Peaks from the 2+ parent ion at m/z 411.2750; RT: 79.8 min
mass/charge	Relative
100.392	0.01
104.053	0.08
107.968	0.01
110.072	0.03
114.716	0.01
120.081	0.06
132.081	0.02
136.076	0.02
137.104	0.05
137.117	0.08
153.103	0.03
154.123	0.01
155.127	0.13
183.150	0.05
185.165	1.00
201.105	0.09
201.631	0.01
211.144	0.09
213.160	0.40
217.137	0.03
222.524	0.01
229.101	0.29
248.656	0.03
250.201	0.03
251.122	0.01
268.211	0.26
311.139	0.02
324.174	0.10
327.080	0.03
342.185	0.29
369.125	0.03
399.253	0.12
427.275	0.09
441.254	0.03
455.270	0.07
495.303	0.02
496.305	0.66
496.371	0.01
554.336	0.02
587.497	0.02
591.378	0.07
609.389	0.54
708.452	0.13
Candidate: LVLPMIK(+8.01) [0.99]
Modifications: a heavy SILAC label on K7; Elemental formula: C33[13C]6H72N6[15N]2O8S; Calculated mass: 820.5336 Da; Precursor mass error: +2.3 ppm; Explained intensity: 86%; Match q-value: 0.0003; Species: Homo sapiens; Residues whose order the peaks leave open: none
Assigned peaks: 155.13 is y1; 268.21 is y2; 399.25 is y3; 496.31 is y4; 248.66 is y4^2; 609.39 is y5; 708.45 is y6; 213.16 is b2; 554.34 is b5; 137.12 is y1-18; 250.20 is y2-18; 185.17 is a2; 183.15 is internal LP-28; 201.11 is internal PM-28; 211.14 is internal LP; 229.10 is internal PM; 342.19 is internal LPM; 441.25 is internal VLPM; 455.27 is internal LPMI; 104.05 is imm. M

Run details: The sample comes from Homo sapiens. Gastric cancer cell lysates mixed with a heavy SILAC-labelled reference proteome, digested, peptides fractionated, and fractions analysed by LC-MS/MS on a Q Exactive. Experimental condition: strain: SNU-1; material: cells; health: stomach cancer; fraction: fraction 7. The digesting enzyme was trypsin. The mass spectrometer used was Q Exactive, with HCD as the fragmentation method.